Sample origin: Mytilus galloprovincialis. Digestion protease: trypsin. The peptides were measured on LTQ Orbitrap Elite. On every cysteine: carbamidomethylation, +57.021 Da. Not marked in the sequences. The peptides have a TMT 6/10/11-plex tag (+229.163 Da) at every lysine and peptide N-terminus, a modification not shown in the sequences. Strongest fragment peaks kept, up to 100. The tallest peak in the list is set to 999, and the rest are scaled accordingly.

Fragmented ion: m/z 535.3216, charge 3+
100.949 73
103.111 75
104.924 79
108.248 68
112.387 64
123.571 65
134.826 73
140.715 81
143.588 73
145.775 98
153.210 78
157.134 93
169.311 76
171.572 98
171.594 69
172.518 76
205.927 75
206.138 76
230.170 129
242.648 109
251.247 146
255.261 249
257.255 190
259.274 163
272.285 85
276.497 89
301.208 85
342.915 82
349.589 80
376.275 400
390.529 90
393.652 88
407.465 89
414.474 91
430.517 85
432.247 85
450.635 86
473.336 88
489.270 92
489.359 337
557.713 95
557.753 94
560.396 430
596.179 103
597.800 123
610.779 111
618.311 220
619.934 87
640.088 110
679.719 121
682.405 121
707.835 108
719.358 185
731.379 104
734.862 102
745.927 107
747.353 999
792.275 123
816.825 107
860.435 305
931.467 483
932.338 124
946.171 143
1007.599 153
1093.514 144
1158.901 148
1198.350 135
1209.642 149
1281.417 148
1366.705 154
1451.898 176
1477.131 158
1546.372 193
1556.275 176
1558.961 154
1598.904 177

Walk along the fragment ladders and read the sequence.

The precursor is at m/z 535.3216, its charge is 3+, and its neutral mass is 1602.943 Da.

y ladder as read from the C-terminus, with water plus a proton (19.018) as the base:
y1 376.275: +357.257 = K(+229.16)
y2 489.359: +113.084 = L/I
y3 560.396: +71.037 = A
MH+ exceeds the last y ion by 1043.55, corresponding to a gap, left open

b ladder, starting at 1.007 for a proton, read from the N-terminus:
b1 301.208: +300.201 = A with the terminal +229.16
b2 432.247: +131.039 = M
b3 489.270: +57.023 = G
b4 618.311: +129.041 = E
b5 747.353: +129.042 = E
b6 860.435: +113.082 = L/I
b7 931.467: +71.032 = A

Joining the ladders at b 931.467 and y 560.396: 113.09 = L/I

Matched to AMGEELAIAIK, 1602.942 Da calc. The steps do not tell L from I, so the letters chosen there are not shown by the ladders.

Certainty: 0.99
Peak labels: 230.170 whole tag, 301.208 b1, 376.275 y1, 432.247 b2, 489.270 b3, 489.359 y2, 560.396 y3, 618.311 b4, 719.358 a5, 747.353 b5, 860.435 b6, 931.467 b7